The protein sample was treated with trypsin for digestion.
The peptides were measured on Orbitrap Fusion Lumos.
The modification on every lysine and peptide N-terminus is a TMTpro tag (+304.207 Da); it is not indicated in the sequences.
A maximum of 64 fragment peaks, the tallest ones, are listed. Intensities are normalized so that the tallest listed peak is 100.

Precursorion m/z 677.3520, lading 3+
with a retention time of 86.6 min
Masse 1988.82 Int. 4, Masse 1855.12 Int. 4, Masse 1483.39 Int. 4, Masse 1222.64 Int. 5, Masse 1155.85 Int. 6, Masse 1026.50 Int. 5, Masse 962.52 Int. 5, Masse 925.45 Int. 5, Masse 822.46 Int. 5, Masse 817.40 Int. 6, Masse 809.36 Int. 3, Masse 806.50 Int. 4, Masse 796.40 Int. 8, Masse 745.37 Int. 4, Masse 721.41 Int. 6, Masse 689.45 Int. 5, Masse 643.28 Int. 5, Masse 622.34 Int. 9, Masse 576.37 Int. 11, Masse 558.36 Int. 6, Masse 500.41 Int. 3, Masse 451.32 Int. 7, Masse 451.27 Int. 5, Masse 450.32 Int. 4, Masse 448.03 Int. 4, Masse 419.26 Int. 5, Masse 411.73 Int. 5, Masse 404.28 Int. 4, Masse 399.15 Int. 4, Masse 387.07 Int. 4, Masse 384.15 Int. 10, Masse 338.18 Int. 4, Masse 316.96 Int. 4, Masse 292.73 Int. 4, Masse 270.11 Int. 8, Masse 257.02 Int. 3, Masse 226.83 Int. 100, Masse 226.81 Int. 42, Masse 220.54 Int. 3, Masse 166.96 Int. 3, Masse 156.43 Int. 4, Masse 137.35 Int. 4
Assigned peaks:
| m/z | ion |
|---|---|
| 338.18 | y(2) +YR |
| 451.27 | y(3) +L |
| 796.40 | y(6) +MVN(+0.98) |
| 925.45 | y(7) +E |
| 1026.50 | y(8) +T |
| 404.28 | b(1) +V |
| 576.37 | b(3) +AT |
| 689.45 | b(4) +L |
| 558.36 | b(3)-H2O |
First choice: VATLEDATEMVN(+0.98)LYR
Chance of being right: 95%
Chemical formula: C82[13C]7H145N19[15N]2O30S
Intensity explained: 15%
Observed mass: 2029.034 Da